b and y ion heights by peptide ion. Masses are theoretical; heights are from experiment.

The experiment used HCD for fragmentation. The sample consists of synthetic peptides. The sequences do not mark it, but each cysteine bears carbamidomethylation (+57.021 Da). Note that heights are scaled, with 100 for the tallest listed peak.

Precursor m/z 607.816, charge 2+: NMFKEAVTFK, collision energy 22
147.1128|20 y1;
246.0907|57 b2;
294.1812|24 y2;
393.1591|43 b3;
395.2289|28 y3;
485.2738|70 y8++;
494.2973|9 y4;
521.2541|7 b4;
550.7941|26 y9++;
565.3344|15 y5;
650.2966|14 b5;
694.3770|54 y6;
820.4022|17 b7;
822.4720|62 y7;
921.4499|16 b8;
969.5404|100 y8;
1068.5183|7 b9

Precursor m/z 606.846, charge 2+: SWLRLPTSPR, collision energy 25
175.1190|77 y1;
272.1717|39 y2;
274.1186|78 b2;
543.3038|39 b4;
557.3042|100 y5;
656.3879|25 b5;
670.3882|66 y6;
854.4883|24 b7;
941.5203|70 b8

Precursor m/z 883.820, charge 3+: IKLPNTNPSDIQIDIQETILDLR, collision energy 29
175.1190|15 y1;
242.1863|33 b2;
288.2030|84 y2;
355.2704|15 b3;
403.2299|20 y3;
516.3140|33 y4;
540.7878|20 b10++;
629.3981|17 y5;
661.3591|29 b12++;
730.4457|55 y6;
781.4567|22 b7;
859.4883|74 y7;
935.0018|13 y16++;
987.5469|100 y8;
1080.5684|41 b10;
1100.6310|30 y9;
1193.6525|28 b11;
1215.6580|79 y10;
1321.7111|26 b12;
1328.7421|35 y11;
1456.8005|10 y12;
1549.8220|16 b14

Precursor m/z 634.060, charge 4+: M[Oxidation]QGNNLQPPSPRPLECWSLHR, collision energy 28
175.1190|6 y1;
213.1346|2 y3++;
276.1013|7 b2;
312.1779|2 y2;
425.2619|3 y3;
429.7056|2 y6++;
447.1656|2 b4;
512.2939|9 y4;
545.6122|4 y13+++;
561.2086|29 b5;
577.9631|70 y14+++;
599.2953|2 y9++;
674.2927|11 b6;
698.3733|4 y5;
725.8723|3 y11++;
769.3882|2 y12++;
802.3512|7 b7;
817.9146|25 y13++;
866.4410|100 y14++;
930.4703|3 y15++

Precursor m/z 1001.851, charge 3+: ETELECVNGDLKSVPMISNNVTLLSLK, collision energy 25
147.1128|14 y1;
231.0975|14 b2;
347.2289|16 y3;
360.1401|30 b3;
460.3130|8 y4;
473.2242|17 b4;
573.3970|10 y5;
602.2668|10 b5;
674.4447|9 y6;
715.4078|71 y13++;
1088.6310|53 y10;
1429.8083|100 y13;
1574.7367|12 b14

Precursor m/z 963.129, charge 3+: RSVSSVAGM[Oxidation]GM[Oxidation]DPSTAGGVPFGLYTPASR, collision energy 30
175.1190|4 y1;
244.1404|1 b2;
262.1510|2 y2;
333.1881|1 y3;
343.2088|4 b3;
430.2408|21 y4;
446.2213|1 b9++;
474.7320|1 b10++;
517.2729|4 b5;
531.2885|13 y5;
548.2497|1 b11++;
554.7929|25 y10++;
604.3271|1 y11++;
605.7632|4 b12++;
616.3413|14 b6;
654.2896|3 b13++;
661.3486|2 y13++;
687.3784|16 b7;
694.3519|18 y6;
697.8056|1 b14++;
744.3999|3 b8;
748.3294|2 b15++;
807.4359|4 y7;
812.3587|2 b17++;
839.4334|1 y17++;
840.8694|4 b18++;
864.4574|22 y8;
890.4036|2 b19++;
891.4353|9 b9;
948.4567|2 b10;
1011.5258|8 y9;
1095.4922|4 b11;
1097.5170|1 b23++;
1108.5786|100 y10;
1207.6470|3 y11;
1210.5190|16 b12;
1264.6685|5 y12;
1321.6899|12 y13;
1392.7271|5 y14;
1493.7747|2 y15;
1677.8595|2 y17;
1680.7316|1 b18;
1779.8000|5 b19

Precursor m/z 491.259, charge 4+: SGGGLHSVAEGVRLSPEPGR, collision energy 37
145.0608|30 b2;
165.1002|3 y3++;
175.1190|21 y1;
202.0822|3 b3;
232.1404|3 y2;
255.1270|3 b6++;
259.1037|3 b4;
278.1479|3 y5++;
298.6430|3 b7++;
321.6639|1 y6++;
329.1932|95 y3;
372.1878|1 b5;
456.2528|2 y13+++;
456.2565|2 y8++;
458.2358|2 y4;
505.7907|1 y9++;
509.2467|9 b6;
530.9498|38 y15+++;
534.3015|39 y10++;
555.2885|15 y5;
568.6444|1 y16+++;
587.6516|4 y17+++;
596.2787|3 b7;
598.8228|16 y11++;
604.3126|2 b13++;
606.6588|14 y18+++;
625.6659|27 y19+++;
634.3413|43 y12++;
642.3206|10 y6;
660.8546|4 b14++;
683.8755|32 y13++;
695.3471|5 b8;
704.3706|6 b15++;
727.3915|100 y14++;
755.4046|8 y7;
766.3842|2 b9;
795.9210|30 y15++;
852.4630|1 y16++;
911.5057|2 y8;
1010.5742|1 y9

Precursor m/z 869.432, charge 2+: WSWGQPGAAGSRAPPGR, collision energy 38
175.1190|66 y1;
274.1186|49 b2;
426.2459|100 y4;
497.2831|26 y5;
517.2194|9 b4;
547.2967|72 y12++;
639.8367|11 y14++;
732.8763|41 y15++;
776.3924|22 y16++;
1093.5861|29 y12;
1241.5811|10 b12

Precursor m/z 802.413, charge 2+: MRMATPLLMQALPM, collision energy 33
150.0583|1 y1;
247.1111|100 y2;
360.1952|4 y3;
401.2091|3 b7++;
457.7512|20 b8++;
490.2265|2 b4;
523.2714|11 b9++;
587.3007|6 b10++;
591.2742|8 b5;
622.8193|17 b11++;
801.4109|16 b7;
914.4951|36 b8;
1045.5355|12 b9;
1173.5941|4 b10;
1244.6312|19 b11;
1357.7153|36 b12

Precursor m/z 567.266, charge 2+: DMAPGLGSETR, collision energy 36
175.1190|6 y1;
247.0747|57 b2;
276.1666|21 y2;
318.1118|5 b3;
405.2092|3 y3;
408.7141|48 y8++;
444.2327|1 y9++;
492.2412|6 y4;
549.2627|43 y5;
662.3468|21 y6;
719.3682|62 y7;
816.4210|100 y8;
887.4581|12 y9